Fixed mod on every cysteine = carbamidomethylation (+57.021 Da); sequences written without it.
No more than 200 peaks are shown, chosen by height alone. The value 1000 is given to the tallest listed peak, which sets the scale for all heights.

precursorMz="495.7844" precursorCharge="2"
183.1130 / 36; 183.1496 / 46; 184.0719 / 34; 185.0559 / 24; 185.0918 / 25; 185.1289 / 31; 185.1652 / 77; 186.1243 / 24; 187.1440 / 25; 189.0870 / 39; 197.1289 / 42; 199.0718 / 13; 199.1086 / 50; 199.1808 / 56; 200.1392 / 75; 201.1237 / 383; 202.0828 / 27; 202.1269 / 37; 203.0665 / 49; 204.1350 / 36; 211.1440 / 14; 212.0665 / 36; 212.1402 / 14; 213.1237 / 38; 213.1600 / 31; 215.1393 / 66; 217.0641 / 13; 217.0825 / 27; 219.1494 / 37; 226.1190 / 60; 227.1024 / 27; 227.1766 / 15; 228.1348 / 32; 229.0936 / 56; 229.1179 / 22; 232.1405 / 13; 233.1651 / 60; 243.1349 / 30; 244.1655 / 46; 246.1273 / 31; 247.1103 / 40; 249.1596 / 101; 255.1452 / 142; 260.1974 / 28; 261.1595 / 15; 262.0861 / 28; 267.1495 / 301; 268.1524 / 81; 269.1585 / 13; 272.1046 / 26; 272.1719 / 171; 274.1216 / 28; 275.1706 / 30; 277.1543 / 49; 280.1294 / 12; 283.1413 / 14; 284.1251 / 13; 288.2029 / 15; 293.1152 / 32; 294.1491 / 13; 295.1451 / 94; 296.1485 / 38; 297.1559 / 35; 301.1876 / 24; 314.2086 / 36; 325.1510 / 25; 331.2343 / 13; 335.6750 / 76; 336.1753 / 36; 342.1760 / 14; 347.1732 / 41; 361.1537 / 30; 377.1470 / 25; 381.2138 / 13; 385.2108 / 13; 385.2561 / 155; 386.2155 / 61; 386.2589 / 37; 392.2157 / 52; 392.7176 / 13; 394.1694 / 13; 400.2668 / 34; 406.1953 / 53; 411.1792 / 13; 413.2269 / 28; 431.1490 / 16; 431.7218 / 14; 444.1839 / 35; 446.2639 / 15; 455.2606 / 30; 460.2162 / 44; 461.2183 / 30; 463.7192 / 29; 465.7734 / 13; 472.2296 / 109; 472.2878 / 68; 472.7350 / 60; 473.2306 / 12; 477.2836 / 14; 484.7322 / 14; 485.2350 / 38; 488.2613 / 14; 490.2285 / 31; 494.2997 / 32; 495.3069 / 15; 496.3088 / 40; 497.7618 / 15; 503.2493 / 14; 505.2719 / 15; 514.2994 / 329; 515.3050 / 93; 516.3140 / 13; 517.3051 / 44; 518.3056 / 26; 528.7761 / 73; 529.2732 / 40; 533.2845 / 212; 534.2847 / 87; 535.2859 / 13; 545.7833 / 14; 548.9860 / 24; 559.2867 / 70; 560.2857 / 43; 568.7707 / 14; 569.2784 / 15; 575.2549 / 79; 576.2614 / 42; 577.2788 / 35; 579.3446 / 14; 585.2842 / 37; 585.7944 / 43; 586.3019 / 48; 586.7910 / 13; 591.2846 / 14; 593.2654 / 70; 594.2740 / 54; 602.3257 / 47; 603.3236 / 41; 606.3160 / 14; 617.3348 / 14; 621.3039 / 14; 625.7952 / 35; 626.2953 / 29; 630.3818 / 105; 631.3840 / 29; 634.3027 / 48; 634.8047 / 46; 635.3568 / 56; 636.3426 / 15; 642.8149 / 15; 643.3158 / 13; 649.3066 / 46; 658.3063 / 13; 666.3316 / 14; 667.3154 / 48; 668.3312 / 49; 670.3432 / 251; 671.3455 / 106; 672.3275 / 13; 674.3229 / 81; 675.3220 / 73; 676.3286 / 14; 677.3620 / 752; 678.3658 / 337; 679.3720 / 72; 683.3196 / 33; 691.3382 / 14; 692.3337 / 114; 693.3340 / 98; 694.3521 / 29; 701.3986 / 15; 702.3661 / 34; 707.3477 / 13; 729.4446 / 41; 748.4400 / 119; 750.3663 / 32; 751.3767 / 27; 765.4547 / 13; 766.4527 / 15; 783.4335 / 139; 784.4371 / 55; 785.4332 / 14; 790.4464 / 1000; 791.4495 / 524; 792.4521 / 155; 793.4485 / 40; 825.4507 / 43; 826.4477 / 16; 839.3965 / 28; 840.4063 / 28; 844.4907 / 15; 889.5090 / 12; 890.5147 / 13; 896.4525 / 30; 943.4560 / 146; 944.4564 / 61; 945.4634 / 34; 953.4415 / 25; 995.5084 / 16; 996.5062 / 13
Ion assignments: [(183.1130, "b2-H2O+"), (201.1237, "b2+"), (202.1269, "b2+ iso1"), (255.1452, "y2-NH3+"), (272.1719, "y2+"), (314.2086, "b3+"), (385.2561, "y3+"), (386.2589, "y3+ iso1"), (406.1953, "internal IYE"), (503.2493, "internal YEIP"), (514.2994, "y4+"), (515.3050, "y4+ iso1"), (606.3160, "b5+"), (677.3620, "y5+"), (678.3658, "y5+ iso1"), (679.3720, "y5+ iso2"), (790.4464, "y6+"), (791.4495, "y6+ iso1"), (792.4521, "y6+ iso2"), (793.4485, "y6+ iso3"), (889.5090, "y7+"), (890.5147, "y7+ iso1")]
Interpretation: TVIYEIPR
Probability: 99%
Modified residues: none; Chemical formula: C46H75N11O13; Calculated monoisotopic mass: 989.5546 Da; Matched intensity: 38%; Backbone bonds with an ion: 6 of 7; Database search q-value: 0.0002; From protein: Platelet-derived growth factor subunit A (PDGFA, P04085); Organism: Homo sapiens; Precursor neutral mass: 989.554 Da; Stretches of unproven order: P7-R8

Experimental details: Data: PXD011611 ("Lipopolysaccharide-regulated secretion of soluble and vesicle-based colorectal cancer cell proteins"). Organism: Homo sapiens. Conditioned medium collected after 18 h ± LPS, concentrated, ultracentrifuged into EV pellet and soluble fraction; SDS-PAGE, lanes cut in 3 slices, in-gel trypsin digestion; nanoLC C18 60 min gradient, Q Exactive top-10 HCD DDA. Sample conditions: health: colorectal cancer. The proteins underwent trypsin digestion. Instrument: Q Exactive (fragmentation by HCD).